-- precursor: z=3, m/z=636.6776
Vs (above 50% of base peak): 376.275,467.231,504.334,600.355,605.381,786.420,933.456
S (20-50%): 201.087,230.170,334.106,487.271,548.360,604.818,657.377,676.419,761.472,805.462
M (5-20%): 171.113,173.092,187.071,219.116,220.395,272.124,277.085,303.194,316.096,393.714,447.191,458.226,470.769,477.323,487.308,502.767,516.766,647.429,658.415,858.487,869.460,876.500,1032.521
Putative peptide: (tmt)-EQLGEM(ox)VAEATQK(tmt), 0.99
Modified residues: a TMT 6/10/11-plex tag on the N-terminus, oxidation on M6 and a TMT 6/10/11-plex tag on K13
Chemical formula: C75[13C]8H140N18[15N]2O28S
Error: +1.8 ppm
Share of listed intensity explained: 72%
Bond coverage: 11 of 12
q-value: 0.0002
Protein: ATP synthase subunit b (atpF, A0A6P1ZK30)
Species: Oceanidesulfovibrio marinus
Fragment ions: 376.275: y1 +K(tmt), 504.334: y2 +Q, 605.381: y3 +T, 303.194: y3++, 676.419: y4 +A, 805.462: y5 +E, 876.500: y6 +A, 487.271: b2 +(tmt)-EQ, 600.355: b3 +L, 657.377: b4 +G, 786.420: b5 +E, 933.456: b6 +M(ox), 1032.521: b7 +V, 487.308: y2-NH3, 658.415: y4-H2O, 858.487: y6-H2O, 869.460: b6-CH4SO, 171.113: int. LG, 173.092: int. AT, 187.071: int. GE, 201.087: int. AE, 272.124: int. AEA, 277.085: int. EM(ox), 316.096: int. GEM(ox)-H2O, 334.106: int. GEM(ox), 447.191: int. LGEM(ox), 230.170: cleaved tag

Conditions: This sample is of Oceanidesulfovibrio marinus origin. Sample details: run type: fraction series; strain: CS1; material: cells. Enzymatic digestion was performed using trypsin. Spectra from Q Exactive Plus, fragmentation method HCD.